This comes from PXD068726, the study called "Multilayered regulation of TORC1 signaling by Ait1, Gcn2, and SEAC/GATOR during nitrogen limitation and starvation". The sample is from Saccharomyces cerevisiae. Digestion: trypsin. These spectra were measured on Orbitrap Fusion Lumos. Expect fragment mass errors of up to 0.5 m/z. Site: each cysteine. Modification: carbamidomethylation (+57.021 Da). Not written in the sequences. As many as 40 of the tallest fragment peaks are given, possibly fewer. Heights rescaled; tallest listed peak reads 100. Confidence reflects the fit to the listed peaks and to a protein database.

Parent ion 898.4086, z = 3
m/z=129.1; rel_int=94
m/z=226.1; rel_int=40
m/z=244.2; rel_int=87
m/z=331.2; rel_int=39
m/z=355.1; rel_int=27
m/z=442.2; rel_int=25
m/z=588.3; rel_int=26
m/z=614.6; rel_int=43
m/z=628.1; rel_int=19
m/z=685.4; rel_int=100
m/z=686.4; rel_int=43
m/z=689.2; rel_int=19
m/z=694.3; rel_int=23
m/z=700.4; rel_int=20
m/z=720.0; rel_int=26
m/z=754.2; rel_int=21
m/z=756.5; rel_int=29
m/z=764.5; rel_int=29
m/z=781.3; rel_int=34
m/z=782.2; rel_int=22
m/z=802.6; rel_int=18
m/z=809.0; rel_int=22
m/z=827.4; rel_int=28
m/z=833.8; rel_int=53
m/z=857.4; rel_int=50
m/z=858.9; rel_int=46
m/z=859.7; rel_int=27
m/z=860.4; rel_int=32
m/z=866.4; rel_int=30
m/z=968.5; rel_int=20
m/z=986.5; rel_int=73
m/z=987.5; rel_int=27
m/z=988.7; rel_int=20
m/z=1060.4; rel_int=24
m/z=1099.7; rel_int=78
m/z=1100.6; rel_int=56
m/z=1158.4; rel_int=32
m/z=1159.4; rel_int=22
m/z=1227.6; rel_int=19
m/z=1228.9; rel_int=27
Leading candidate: GDNNS[Phospho]SHSPIS[Phospho]PLKIETAPQESPK (confidence 0.35); alternatively GDNNSSHS[Phospho]PIS[Phospho]PLKIETAPQESPK (confidence 0.35); alternatively GDNNSS[Phospho]HSPIS[Phospho]PLKIETAPQESPK (confidence 0.25)
Same sequence; the site is what is uncertain.
From protein: Protein SGT1 (SGT1, Q08446); Residues: 161-184; Taxon: Saccharomyces cerevisiae; Observed mass: 2692.204 Da
Marked peaks, taking the likeliest candidate: 685.4 y6; 129.1 y1-H2O; 244.2 y2; 1099.7 y10; 986.5 y9; 1100.6 y10 13C; 857.4 y8; 614.6 y11 2+; 686.4 y6 13C; 226.1 y2-H2O; 331.2 y3; 781.3 b8-H3PO4; 1158.4 b11-H3PO4; 756.5 y7; 987.5 y9 13C; 588.3 y5; 442.2 y4-H2O; 694.3 b7-H3PO4; 1159.4 b11-H3PO4 13C; 782.2 b8-H3PO4 13C; 754.2 y14-H3PO4 2+; 968.5 y9-H2O; 628.1 b12-H3PO4 2+; 1227.6 y11